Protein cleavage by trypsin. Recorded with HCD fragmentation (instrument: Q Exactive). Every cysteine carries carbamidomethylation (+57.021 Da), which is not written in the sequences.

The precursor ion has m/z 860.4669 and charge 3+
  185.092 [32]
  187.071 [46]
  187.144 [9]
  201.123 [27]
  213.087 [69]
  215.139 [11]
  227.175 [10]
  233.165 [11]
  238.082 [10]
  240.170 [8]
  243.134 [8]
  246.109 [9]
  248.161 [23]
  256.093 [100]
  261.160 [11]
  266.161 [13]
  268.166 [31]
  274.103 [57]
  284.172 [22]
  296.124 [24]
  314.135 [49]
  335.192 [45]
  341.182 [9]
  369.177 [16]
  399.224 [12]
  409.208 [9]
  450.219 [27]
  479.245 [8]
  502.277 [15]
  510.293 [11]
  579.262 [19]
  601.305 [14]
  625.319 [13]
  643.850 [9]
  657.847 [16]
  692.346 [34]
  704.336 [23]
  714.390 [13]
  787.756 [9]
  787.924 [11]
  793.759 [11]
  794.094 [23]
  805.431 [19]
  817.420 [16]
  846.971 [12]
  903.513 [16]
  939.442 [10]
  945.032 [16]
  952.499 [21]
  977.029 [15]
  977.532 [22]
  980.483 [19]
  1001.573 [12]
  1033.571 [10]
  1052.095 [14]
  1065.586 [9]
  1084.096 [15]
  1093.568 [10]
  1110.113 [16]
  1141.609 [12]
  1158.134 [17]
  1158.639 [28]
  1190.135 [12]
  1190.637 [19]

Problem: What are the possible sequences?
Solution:
1. SLPDTIM[Oxidation]LNRPFLLFILEDSTK - very high, 99%

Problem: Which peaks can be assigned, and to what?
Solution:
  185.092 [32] [?]
  187.071 [46] [?]
  187.144 [9] [?]
  201.123 [27] [b2]
  213.087 [69] [?]
  215.139 [11] [?]
  227.175 [10] [?]
  233.165 [11] [?]
  238.082 [10] [?]
  240.170 [8] [?]
  243.134 [8] [?]
  246.109 [9] [?]
  248.161 [23] [y2]
  256.093 [100] [?]
  261.160 [11] [?]
  266.161 [13] [?]
  268.166 [31] [?]
  274.103 [57] [?]
  284.172 [22] [?]
  296.124 [24] [internal PDT-H2O]
  314.135 [49] [internal PDT]
  335.192 [45] [y3]
  341.182 [9] [?]
  369.177 [16] [?]
  399.224 [12] [?]
  409.208 [9] [?]
  450.219 [27] [y4]
  479.245 [8] [?]
  502.277 [15] [?]
  510.293 [11] [?]
  579.262 [19] [y5]
  601.305 [14] [?]
  625.319 [13] [?]
  643.850 [9] [?]
  657.847 [16] [?]
  692.346 [34] [y6]
  704.336 [23] [?]
  714.390 [13] [?]
  787.756 [9] [?]
  787.924 [11] [?]
  793.759 [11] [y20+++]
  794.094 [23] [y20+++ M+1]
  805.431 [19] [y7]
  817.420 [16] [?]
  846.971 [12] [y14++]
  903.513 [16] [y15++]
  939.442 [10] [?]
  945.032 [16] [y16-CH4SO++]
  952.499 [21] [y8]
  977.029 [15] [y16++]
  977.532 [22] [y16++ M+1]
  980.483 [19] [?]
  1001.573 [12] [y17-CH4SO++]
  1033.571 [10] [y17++]
  1052.095 [14] [y18-CH4SO++]
  1065.586 [9] [y9]
  1084.096 [15] [y18++]
  1093.568 [10] [?]
  1110.113 [16] [?]
  1141.609 [12] [y19++]
  1158.134 [17] [y20-CH4SO++]
  1158.639 [28] [y20-CH4SO++ M+1]
  1190.135 [12] [y20++]
  1190.637 [19] [y20++ M+1]